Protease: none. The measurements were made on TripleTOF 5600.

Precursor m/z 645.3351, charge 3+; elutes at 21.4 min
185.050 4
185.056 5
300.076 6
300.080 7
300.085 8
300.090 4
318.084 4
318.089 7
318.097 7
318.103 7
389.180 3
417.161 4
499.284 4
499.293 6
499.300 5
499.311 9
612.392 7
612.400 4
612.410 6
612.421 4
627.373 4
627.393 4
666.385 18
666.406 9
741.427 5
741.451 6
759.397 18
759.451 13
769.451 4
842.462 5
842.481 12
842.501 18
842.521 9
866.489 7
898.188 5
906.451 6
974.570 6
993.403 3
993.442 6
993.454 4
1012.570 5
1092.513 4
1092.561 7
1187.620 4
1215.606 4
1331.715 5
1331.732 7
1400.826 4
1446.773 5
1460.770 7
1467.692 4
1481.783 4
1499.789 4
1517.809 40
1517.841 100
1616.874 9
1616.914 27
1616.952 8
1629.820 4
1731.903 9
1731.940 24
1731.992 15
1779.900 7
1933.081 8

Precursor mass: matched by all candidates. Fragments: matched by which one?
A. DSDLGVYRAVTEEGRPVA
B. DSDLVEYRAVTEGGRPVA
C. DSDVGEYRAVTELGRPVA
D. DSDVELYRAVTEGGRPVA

Best fit: C
Matched b and y ions: 7 for A, 5 for B, 17 for C and 8 for D.

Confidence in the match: confident
Fragment assignments:
  185.056 b2-H2O
  300.085 b3-H2O
  318.097 b3
  417.161 b4
  499.300 y5
  612.392 y6
  666.385 y12²⁺
  741.427 y7
  759.397 y14²⁺
  842.481 y8
  866.489 y16²⁺
  993.442 b9
  1012.570 y10
  1092.513 b10
  1331.732 y12
  1460.770 y13
  1499.789 y14-H2O
  1517.809 y14
  1616.874 y15
  1731.903 y16